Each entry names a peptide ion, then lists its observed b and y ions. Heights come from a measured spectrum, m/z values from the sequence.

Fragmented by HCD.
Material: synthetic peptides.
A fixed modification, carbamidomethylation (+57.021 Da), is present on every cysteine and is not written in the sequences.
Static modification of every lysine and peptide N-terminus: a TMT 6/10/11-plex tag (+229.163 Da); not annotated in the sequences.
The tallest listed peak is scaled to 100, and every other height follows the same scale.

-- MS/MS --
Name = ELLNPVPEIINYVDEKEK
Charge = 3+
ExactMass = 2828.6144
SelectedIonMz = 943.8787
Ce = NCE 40
peak 359.213 36 <b1+>; peak 376.276 11 <y1+>; peak 431.792 3 <y3++>;
peak 472.297 44 <b2+>; peak 496.313 15 <y4++>; peak 505.318 7 <y2+>;
peak 553.827 3 <y5++>; peak 585.381 41 <b3+>; peak 603.361 3 <y6++>;
peak 684.892 3 <y7++>; peak 699.424 100 <b4+>; peak 741.914 5 <y8++>;
peak 796.477 14 <b5+>; peak 798.456 4 <y9++>; peak 854.998 2 <y10++>;
peak 862.576 8 <y3+>; peak 895.545 27 <b6+>; peak 968.046 12 <y12++>;
peak 991.619 13 <y4+>; peak 1066.106 1 <y14++>; peak 1106.646 15 <y5+>;
peak 1121.640 6 <b8+>; peak 1205.714 10 <y6+>; peak 1234.724 2 <b9+>;
peak 1368.777 6 <y7+>; peak 1482.820 8 <y8+>; peak 1595.905 4 <y9+>;
peak 1708.989 1 <y10+>; peak 1935.084 3 <y12+>

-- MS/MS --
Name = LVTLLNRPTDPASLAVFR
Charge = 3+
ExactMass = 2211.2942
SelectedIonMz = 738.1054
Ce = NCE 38
peak 175.119 17 <y1+>; peak 322.187 4 <y2+>; peak 343.254 15 <b1+>;
peak 442.323 8 <b2+>; peak 492.293 2 <y4+>; peak 520.345 15 <b7++>;
peak 543.370 8 <b3+>; peak 656.454 13 <b4+>; peak 676.909 100 <b10++>;
peak 692.409 2 <y6+>; peak 760.954 4 <b12++>; peak 769.539 8 <b5+>;
peak 804.470 8 <b13++>; peak 860.499 75 <y8+>; peak 861.012 6 <b14++>;
peak 883.581 2 <b6+>; peak 885.997 4 <y16++>; peak 896.530 12 <b15++>;
peak 935.531 6 <y17++>; peak 946.064 4 <b16++>; peak 1173.626 8 <y11+>

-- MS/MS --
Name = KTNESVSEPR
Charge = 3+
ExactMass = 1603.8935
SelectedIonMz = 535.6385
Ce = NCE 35
peak 175.119 16 <y1+>; peak 272.172 100 <y2+>; peak 294.218 3 <b1++>;
peak 344.742 1 <b2++>; peak 401.763 3 <b3++>; peak 466.284 8 <b4++>;
peak 488.246 2 <y4+>; peak 509.800 13 <b5++>; peak 559.335 14 <b6++>;
peak 587.315 1 <y5+>; peak 602.851 24 <b7++>; peak 667.372 88 <b8++>;
peak 674.347 4 <y6+>

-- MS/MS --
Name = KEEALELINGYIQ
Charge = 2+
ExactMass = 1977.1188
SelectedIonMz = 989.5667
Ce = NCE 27
peak 147.076 13 <y1+>; peak 260.160 21 <y2+>; peak 480.245 4 <y4+>;
peak 579.842 14 <b6++>; peak 587.428 3 <b1+>; peak 594.288 8 <y5+>;
peak 636.384 26 <b7++>; peak 692.926 34 <b8++>; peak 707.372 3 <y6+>;
peak 716.471 2 <b2+>; peak 749.948 27 <b9++>; peak 778.458 59 <b10++>;
peak 820.456 2 <y7+>; peak 845.513 4 <b3+>; peak 859.990 100 <b11++>;
peak 916.550 84 <b4+>; peak 1029.635 6 <b5+>; peak 1158.677 9 <b6+>;
peak 1271.761 8 <b7+>; peak 1384.845 14 <b8+>; peak 1498.888 4 <b9+>;
peak 1555.910 2 <b10+>; peak 1718.973 2 <b11+>

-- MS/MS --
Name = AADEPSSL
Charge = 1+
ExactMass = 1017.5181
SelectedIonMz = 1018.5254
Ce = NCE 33
peak 219.134 1 <y2+>; peak 301.207 20 <b1+>; peak 306.166 1 <y3+>;
peak 372.244 17 <b2+>; peak 403.219 9 <y4+>; peak 487.271 100 <b3+>;
peak 616.314 74 <b4+>; peak 713.367 5 <b5+>; peak 800.399 6 <b6+>;
peak 887.431 7 <b7+>

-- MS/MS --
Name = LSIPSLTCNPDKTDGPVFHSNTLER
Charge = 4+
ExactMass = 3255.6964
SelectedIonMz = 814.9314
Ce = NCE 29
peak 175.119 27 <y1+>; peak 304.162 5 <y2+>; peak 343.254 16 <b1+>;
peak 417.246 3 <y3+>; peak 428.717 22 <y7++>; peak 430.286 35 <b2+>;
peak 502.251 16 <y8++>; peak 518.293 5 <y4+>; peak 543.370 100 <b3+>;
peak 600.312 8 <y10++>; peak 610.662 4 <y14+++>; peak 628.823 42 <y11++>;
peak 632.336 22 <y5+>; peak 681.355 17 <y16+++>; peak 719.368 73 <y6+>;
peak 727.455 55 <b5+>; peak 840.539 35 <b6+>; peak 856.427 54 <y7+>;
peak 905.452 6 <y22+++>; peak 915.489 22 <y14++>; peak 941.587 23 <b7+>;
peak 973.003 5 <y15++>; peak 1001.040 40 <b14++>; peak 1003.496 39 <y8+>;
peak 1021.529 50 <y16++>; peak 1029.551 17 <b15++>; peak 1078.550 16 <y17++>;
peak 1101.618 8 <b8+>; peak 1102.564 10 <y9+>; peak 1127.611 8 <b17++>;
peak 1158.566 13 <y18++>; peak 1199.617 8 <y10+>; peak 1209.089 9 <y19++>;
peak 1215.661 10 <b9+>; peak 1256.638 29 <y11+>; peak 1371.665 5 <y12+>

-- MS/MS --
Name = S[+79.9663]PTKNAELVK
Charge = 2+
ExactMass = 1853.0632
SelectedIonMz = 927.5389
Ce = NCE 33
peak 376.276 43 <y1+>; peak 397.169 31 <b1+>; peak 475.344 11 <y2+>;
peak 588.428 15 <y3+>; peak 630.408 6 <y7++>; peak 633.828 2 <b7++>;
peak 680.932 2 <y8++>; peak 690.370 4 <b8++>; peak 717.471 5 <y4+>;
peak 729.458 100 <y9++>; peak 739.905 5 <b9++>; peak 788.508 7 <y5+>;
peak 902.551 12 <y6+>; peak 952.527 1 <b4+>; peak 1259.809 3 <y7+>;
peak 1266.650 2 <b7+>; peak 1457.909 10 <y9+>

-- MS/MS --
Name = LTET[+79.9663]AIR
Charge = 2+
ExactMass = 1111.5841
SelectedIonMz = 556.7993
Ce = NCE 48
peak 175.119 100 <y1+>; peak 288.203 7 <y2+>; peak 343.254 30 <b1+>;
peak 359.240 11 <y3+>; peak 444.302 22 <b2+>; peak 573.345 17 <b3+>

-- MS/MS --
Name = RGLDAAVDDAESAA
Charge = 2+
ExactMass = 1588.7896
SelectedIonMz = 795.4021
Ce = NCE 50
peak 161.092 19 <y2+>; peak 386.271 25 <b1+>; peak 443.293 14 <b2+>;
peak 456.777 14 <b7++>; peak 514.290 47 <b8++>; peak 556.377 14 <b3+>;
peak 571.804 36 <b9++>; peak 671.404 100 <b4+>; peak 742.441 36 <b5+>;
peak 813.478 33 <b6+>; peak 912.546 3 <b7+>; peak 1027.573 11 <b8+>;
peak 1142.600 8 <b9+>

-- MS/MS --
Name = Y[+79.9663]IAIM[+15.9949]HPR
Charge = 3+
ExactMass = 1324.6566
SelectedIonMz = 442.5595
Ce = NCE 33
peak 175.119 19 <y1+>; peak 205.119 15 <y3++>; peak 272.172 67 <y2+>;
peak 278.637 11 <y4++>; peak 335.179 8 <y5++>; peak 370.697 1 <y6++>;
peak 409.231 48 <y3+>; peak 473.200 21 <b1+>; peak 527.753 1 <b6++>;
peak 556.266 27 <y4+>; peak 586.284 47 <b2+>; peak 657.321 100 <b3+>;
peak 669.350 4 <y5+>; peak 740.387 2 <y6+>; peak 770.405 27 <b4+>;
peak 917.440 5 <b5+>

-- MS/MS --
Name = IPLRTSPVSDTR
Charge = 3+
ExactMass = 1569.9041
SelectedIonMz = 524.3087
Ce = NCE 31
peak 175.119 2 <y1+>; peak 276.167 61 <y2+>; peak 337.677 1 <y6++>;
peak 343.254 6 <b1+>; peak 355.250 2 <b4++>; peak 449.290 1 <b6++>;
peak 547.350 2 <b8++>; peak 590.866 1 <b9++>; peak 614.836 4 <y11++>;
peak 648.380 100 <b10++>; peak 674.347 3 <y6+>; peak 698.904 2 <b11++>;
peak 862.427 2 <y8+>

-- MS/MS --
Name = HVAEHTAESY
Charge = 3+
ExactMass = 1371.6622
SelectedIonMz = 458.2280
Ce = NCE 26
peak 182.081 77 <y1+>; peak 269.113 31 <y2+>; peak 367.229 12 <b1+>;
peak 402.222 33 <b5++>; peak 452.746 37 <b6++>; peak 488.264 41 <b7++>;
peak 537.335 8 <b3+>; peak 552.785 100 <b8++>; peak 596.301 58 <b9++>;
peak 666.377 21 <b4+>; peak 803.436 12 <b5+>